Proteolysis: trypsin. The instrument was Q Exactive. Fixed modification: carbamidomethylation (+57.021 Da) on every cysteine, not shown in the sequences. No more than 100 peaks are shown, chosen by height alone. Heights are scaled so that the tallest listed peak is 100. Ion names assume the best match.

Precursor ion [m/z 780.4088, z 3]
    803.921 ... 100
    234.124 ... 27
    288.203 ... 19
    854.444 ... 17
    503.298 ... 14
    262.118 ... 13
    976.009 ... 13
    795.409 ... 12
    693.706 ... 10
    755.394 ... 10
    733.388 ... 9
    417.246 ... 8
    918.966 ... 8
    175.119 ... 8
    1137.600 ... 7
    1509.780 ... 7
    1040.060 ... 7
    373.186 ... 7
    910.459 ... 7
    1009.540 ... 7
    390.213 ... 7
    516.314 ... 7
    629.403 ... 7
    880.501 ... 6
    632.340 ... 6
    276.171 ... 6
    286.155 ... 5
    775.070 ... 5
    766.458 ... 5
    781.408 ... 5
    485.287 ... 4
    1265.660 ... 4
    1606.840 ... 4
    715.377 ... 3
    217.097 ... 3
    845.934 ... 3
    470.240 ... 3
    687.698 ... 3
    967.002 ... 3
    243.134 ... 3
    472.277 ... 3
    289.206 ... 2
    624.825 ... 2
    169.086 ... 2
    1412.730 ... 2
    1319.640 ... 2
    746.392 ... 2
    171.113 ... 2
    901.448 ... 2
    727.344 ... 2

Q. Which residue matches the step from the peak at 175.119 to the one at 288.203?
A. The spacing comes out at 113.084. That corresponds to leucine or isoleucine (L/I), residue mass 113.084.

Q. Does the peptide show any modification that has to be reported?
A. Nope.

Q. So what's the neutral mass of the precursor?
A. Computed: 2338.205 Da. Method: (m/z − 1.00728) × 3.

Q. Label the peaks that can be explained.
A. 175.119 -> y1, 234.124 -> a2, 243.134 -> int(IE), 262.118 -> b2, 276.171 -> int(FK), 288.203 -> y2, 289.206 -> y2 isotope, 373.186 -> b3-NH3, 390.213 -> b3, 417.246 -> y3, 470.240 -> int(PPFQ), 472.277 -> int(KIET), 485.287 -> b4-H2O, 503.298 -> b4, 516.314 -> y4, 624.825 -> y10-NH3++, 629.403 -> y5, 632.340 -> b5, 715.377 -> b6-H2O, 727.344 -> int(PPFQQE), 733.388 -> b6, 746.392 -> y12-H2O++, 755.394 -> y12++, 766.458 -> y6, 795.409 -> y13-NH3++, 803.921 -> y13++, 845.934 -> y14-NH3++, 854.444 -> y14++, 880.501 -> y7, 910.459 -> b8-NH3, 918.966 -> y15++, 967.002 -> y16-NH3++, 1009.540 -> y8, 1137.600 -> y9, 1265.660 -> y10, 1412.730 -> y11, 1509.780 -> y12, 1606.840 -> y13

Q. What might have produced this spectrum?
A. NFKIETPPFQQENHLVEIR, probability 0.99

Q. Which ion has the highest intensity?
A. m/z 803.921 = y13++; the last 13 residues (PPFQQENHLVEIR), charge 2+.